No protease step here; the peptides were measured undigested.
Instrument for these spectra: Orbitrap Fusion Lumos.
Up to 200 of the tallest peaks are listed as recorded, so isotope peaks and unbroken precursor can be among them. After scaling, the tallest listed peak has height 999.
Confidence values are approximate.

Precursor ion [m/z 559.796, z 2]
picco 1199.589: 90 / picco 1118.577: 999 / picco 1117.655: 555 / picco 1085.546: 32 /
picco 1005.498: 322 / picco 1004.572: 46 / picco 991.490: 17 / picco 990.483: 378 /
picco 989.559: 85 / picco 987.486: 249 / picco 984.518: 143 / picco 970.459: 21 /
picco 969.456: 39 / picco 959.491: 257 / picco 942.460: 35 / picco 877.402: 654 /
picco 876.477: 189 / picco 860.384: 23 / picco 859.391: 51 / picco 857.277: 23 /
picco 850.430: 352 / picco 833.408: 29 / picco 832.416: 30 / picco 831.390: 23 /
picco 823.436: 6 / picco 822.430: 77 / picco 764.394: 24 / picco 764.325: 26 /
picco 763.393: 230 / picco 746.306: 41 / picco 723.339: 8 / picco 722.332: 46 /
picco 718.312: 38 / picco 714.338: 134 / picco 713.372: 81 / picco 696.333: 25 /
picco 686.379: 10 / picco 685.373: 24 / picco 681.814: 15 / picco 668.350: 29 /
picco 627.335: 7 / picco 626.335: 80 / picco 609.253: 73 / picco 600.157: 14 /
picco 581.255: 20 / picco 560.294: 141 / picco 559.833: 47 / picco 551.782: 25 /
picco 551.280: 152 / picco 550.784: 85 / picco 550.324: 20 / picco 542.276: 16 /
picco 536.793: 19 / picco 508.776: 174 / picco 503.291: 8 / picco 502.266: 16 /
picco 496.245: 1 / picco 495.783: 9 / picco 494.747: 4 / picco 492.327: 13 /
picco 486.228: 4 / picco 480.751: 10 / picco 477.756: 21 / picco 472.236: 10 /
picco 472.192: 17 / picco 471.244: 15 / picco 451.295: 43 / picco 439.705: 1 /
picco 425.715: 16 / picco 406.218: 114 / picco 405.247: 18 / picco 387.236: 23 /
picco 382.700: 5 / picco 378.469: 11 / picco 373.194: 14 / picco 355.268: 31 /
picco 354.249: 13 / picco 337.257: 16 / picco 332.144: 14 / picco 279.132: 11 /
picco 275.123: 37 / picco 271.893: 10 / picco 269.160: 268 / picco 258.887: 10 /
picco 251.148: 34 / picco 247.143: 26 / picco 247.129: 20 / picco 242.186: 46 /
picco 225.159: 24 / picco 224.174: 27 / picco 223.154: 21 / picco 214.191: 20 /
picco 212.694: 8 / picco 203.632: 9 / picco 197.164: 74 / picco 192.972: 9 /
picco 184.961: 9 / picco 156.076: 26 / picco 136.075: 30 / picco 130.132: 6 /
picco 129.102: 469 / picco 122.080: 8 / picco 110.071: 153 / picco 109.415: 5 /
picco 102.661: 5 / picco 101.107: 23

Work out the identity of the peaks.
269.160  y2
406.218  y3
714.338  y6
877.402  y7
990.483  y8
242.186  b2
405.247  b3
713.372  b6
850.430  b7
425.715  b7 2+
987.486  b8
251.148  y2-H2O
224.174  b2-H2O
225.159  b2-NH3
387.236  b3-H2O
502.266  b4-NH3
696.333  b6-NH3
832.416  b7-H2O
833.408  b7-NH3
101.107  a1
214.191  a2
685.373  a6
822.430  a7
959.491  a8
550.784  parent-H2O 2+
551.280  parent-NH3 2+
1118.577  parent
332.144  int. GHH
472.192  int. YNGH
110.071  imm(H)
136.075  imm(Y)
551.782  parent-NH3 2+ isotope
686.379  a6 isotope
823.436  a7 isotope
991.490  y8 isotope

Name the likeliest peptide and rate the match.
KLYNGHHHL [99%]
Probably co-isolated: KLIHSNHRL/2 at m/z 559.33, with b3 355.268, b4 492.327, y5 626.335, y6 763.393, y7 876.477, y8 989.559